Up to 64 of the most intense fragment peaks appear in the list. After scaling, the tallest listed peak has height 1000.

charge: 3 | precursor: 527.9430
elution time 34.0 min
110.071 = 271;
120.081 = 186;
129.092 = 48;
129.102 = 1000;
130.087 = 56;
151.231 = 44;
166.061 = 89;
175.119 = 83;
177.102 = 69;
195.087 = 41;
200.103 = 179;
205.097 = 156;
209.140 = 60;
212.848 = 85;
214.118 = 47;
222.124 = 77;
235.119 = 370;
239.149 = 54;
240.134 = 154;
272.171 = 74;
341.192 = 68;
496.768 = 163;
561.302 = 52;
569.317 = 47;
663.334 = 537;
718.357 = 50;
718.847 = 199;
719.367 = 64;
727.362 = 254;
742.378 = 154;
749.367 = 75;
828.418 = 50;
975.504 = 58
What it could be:
1) KQGFEFGTTTGRPR (fairly confident, 90%)
Chemical formula: C69H108N22O21
Calculated mass: 1580.8059 Da
Error: +0.8 ppm
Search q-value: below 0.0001
Order taken from the database: G3-E5, F6-R12
Identified fragments:
175.119	y1
272.171	y2
496.768	y9^2+
663.334	y12^2+
727.362	y13^2+
569.317	y5-NH3
975.504	y9-NH3
718.357	y13-H2O^2+
718.847	y13-NH3^2+
239.149	b2-H2O
240.134	b2-NH3
120.081	b2-H2O^2+
222.124	b4-H2O^2+
177.102	internal GF-CO
205.097	internal GF

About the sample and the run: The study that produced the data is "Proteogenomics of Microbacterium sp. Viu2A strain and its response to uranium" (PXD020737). The sample was prepared from Microbacterium sp. Shotgun proteomics of the bacterium Microbacterium sp. Viu2A exposed to 10 µM uranyl nitrate versus an unexposed control. Cells were sampled 30 min, 4 h and 24 h after exposure, and proteins were identified against a database derived from the strain's complete genome. Conditions of this sample: strain: Viu2A. Protein cleavage by trypsin. The measurements were made on Q Exactive HF.